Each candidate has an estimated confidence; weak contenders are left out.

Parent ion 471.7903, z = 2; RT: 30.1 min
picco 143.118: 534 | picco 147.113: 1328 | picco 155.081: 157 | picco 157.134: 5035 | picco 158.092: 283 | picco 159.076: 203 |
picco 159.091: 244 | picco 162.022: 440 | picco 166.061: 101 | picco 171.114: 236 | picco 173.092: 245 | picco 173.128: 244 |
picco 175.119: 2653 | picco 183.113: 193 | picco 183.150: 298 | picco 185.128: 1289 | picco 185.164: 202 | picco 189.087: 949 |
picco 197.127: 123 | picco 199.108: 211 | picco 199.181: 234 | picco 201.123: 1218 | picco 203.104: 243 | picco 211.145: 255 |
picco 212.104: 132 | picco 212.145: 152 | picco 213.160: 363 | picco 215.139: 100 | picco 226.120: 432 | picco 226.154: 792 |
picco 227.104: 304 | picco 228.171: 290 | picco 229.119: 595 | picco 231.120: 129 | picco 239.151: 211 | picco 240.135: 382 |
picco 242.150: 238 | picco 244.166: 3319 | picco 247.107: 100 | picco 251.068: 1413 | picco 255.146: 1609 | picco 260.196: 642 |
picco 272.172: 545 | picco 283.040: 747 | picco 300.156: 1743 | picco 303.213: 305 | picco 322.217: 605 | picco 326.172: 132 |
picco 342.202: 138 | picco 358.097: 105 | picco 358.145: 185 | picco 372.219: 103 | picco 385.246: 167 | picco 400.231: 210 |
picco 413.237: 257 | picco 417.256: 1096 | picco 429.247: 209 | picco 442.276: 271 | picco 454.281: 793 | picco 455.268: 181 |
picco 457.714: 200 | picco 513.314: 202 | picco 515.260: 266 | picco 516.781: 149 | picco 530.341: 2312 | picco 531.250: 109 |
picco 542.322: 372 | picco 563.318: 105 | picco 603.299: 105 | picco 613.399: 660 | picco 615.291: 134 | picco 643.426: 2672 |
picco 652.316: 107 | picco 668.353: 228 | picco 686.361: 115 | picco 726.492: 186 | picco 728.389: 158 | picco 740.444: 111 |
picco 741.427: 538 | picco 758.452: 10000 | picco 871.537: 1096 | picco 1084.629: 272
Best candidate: ALDLINKR
How sure: confident
Competing matches: none found
Elemental formula: C41H75N13O12; Calculated mass: 941.5658 Da; Intensity explained: 58%; Species: Homo sapiens; Observed mass: 941.566 Da; Stretches of unproven order: none
Fragment matches: 157.134 = a(2)+; 158.092 = y(1)-NH3+; 175.119 = y(1)+; 185.128 = b(2)+; 201.123 = internal LD-CO; 229.119 = internal LD; 300.156 = b(3)+; 303.213 = y(2)+; 322.217 = y(5)++; 342.202 = internal LDL; 385.246 = a(4)+; 400.231 = y(3)-NH3+; 413.237 = b(4)+; 417.256 = y(3)+; 513.314 = y(4)-NH3+; 530.341 = y(4)+; 643.426 = y(5)+; 740.444 = y(6)-H2O+; 741.427 = y(6)-NH3+; 758.452 = y(6)+; 871.537 = y(7)+

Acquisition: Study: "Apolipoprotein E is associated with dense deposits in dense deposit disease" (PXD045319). Sample species: Homo sapiens. Recorded for this sample: material: laser-microdissected glomeruli (FFPE kidney biopsy); clinical group: C3 glomerulonephritis. The proteins were cleaved with trypsin.